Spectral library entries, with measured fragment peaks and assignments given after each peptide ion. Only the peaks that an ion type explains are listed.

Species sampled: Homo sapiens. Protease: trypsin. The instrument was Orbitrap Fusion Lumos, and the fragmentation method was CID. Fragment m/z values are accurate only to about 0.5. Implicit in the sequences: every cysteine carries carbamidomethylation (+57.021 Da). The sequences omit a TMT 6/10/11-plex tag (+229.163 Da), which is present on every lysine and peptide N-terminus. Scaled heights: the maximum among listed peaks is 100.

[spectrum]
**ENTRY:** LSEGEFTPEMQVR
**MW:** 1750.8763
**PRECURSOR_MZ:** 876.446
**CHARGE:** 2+
m/e  height  assignment
315.26  11  a1+
343.29  25  b1+
402.26  7  y3+
430.33  16  b2+
516.28  4  y4-NH3+
531.37  14  a3+
533.33  59  y4+
541.33  5  b3-H2O+
559.35  38  b3+
616.39  11  b4+
717.44  13  a5+
742.39  11  y6-NH3+
745.41  59  b5+
759.42  59  y6+
842.45  4  y7-H2O+
843.47  6  y7-NH3+
860.46  38  y7+
861.43  6  y7+ isotope
867.51  35  p-H2O++
892.56  38  b6+
965.54  10  a7+
975.49  20  b7-H2O+
993.54  100  b7+
1007.54  58  y8+
1008.52  4  y8+ isotope
1136.56  13  y9+
1175.56  3  y10-H2O+
1191.56  6  a9+
1193.59  83  y10+
1194.61  5  y10+ isotope
1219.59  68  b9+
1304.56  6  y11-H2O+
1322.59  25  y11+
1350.64  20  b10+
1391.60  7  y12-H2O+
1409.63  95  y12+
1410.61  8  y12+ isotope
1478.70  23  b11+
1577.72  22  b12+
Chance of being right: 0.99

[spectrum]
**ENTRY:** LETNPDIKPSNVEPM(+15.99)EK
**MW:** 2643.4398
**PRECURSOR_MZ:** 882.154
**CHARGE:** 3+
m/e  height  assignment
685.51  100  b8++
687.41  20  b4+
749.45  28  y4+
834.41  18  b11++
873.53  27  y11++
899.43  62  b6+
900.37  11  b6+ isotope
948.62  65  b13++
979.49  14  y13++
1275.60  31  y9+
1276.59  7  y9+ isotope
Chance of being right: 0.99

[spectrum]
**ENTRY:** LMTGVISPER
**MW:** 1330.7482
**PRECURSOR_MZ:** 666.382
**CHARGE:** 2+
m/e  height  assignment
315.30  15  a1+
343.21  45  b1+
384.16  32  y3-NH3+
401.27  12  y3+
446.27  5  a2+
470.15  3  y4-H2O+
471.19  13  y4-NH3+
474.27  32  b2+
475.32  3  b2+ isotope
488.22  21  y4+
547.26  4  a3+
575.36  21  b3+
601.29  14  y5+
602.17  3  y5+ isotope
604.44  4  a4+
632.35  19  b4+
657.34  49  p-H2O++
700.41  8  y6+
703.44  12  a5+
731.46  69  b5+
757.36  33  y7+
816.51  3  a6+
840.41  4  y8-H2O+
844.50  77  b6+
858.45  59  y8+
859.48  3  y8+ isotope
903.55  3  a7+
913.53  10  b7-H2O+
931.53  83  b7+
989.51  100  y9+
990.41  7  y9+ isotope
1129.70  5  a9+
1157.66  64  b9+
Chance of being right: 0.99

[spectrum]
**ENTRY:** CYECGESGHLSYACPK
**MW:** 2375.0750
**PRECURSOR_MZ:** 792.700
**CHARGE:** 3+
m/e  height  assignment
376.27  10  y1+
473.35  53  y2+
602.83  5  y8++
615.36  3  y3-H2O+
616.36  3  y3-NH3+
633.38  39  y3+
655.33  100  b9++
665.90  3  y10-H2O++
674.94  9  y10++
682.32  7  b3+
704.46  47  y4+
705.42  3  y4+ isotope
711.85  58  b10++
746.40  33  b11-H2O++
755.42  50  b11++
827.96  46  b12-H2O++
836.94  14  b12++
842.32  3  b4+
847.93  4  y13++
867.49  36  y5+
872.43  51  b13++
899.23  3  b5+
936.50  4  y6-H2O+
943.65  9  b14-H2O++
952.39  40  b14++
954.53  81  y6+
955.50  7  y6+ isotope
994.00  3  y15++
1028.40  17  b6+
1067.63  28  y7+
1115.38  9  b7+
1154.47  3  b8-H2O+
1172.44  25  b8+
1173.43  4  b8+ isotope
1309.49  6  b9+
Chance of being right: 0.99